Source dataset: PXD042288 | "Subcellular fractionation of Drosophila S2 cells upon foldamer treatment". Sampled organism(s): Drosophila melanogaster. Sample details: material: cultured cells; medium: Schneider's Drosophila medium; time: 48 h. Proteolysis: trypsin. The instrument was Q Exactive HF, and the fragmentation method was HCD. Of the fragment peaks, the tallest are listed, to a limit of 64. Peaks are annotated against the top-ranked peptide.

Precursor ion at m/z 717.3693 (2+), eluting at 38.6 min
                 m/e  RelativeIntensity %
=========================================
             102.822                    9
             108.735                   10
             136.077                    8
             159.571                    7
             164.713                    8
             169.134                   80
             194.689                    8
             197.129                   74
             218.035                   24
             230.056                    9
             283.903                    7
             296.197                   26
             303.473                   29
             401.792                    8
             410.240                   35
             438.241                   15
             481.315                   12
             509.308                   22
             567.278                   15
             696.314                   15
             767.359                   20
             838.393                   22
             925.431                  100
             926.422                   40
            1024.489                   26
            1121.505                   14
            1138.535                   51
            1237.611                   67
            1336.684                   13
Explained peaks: y_3 +YQK (438.241) | y_4 +E (567.278) | y_5 +E (696.314) | y_6 +A (767.359) | y_7 +A (838.393) | y_8 +S (925.431) | y_9 +V (1024.489) | y_10 +N (1138.535) | y_11 +V (1237.611) | y_12 +V (1336.684) | b_2 +PV (197.129) | b_3 +V (296.197) | b_4 +N (410.240) | b_5 +V (509.308) | y_10-NH3 (1121.505) | a_2 (169.134) | a_5 (481.315) | Y immonium (136.077)
Likeliest peptide: PVVNVSAAEEYQK
Chance of being right: 99%
Theoretical neutral mass: 1432.7198 Da | Backbone bonds with an ion: 10 of 12 | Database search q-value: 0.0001 | Source protein: LD40224p (Grx3, Q9VJZ6) | Taxon: Drosophila melanogaster | Stretches of unproven order: Y11-K13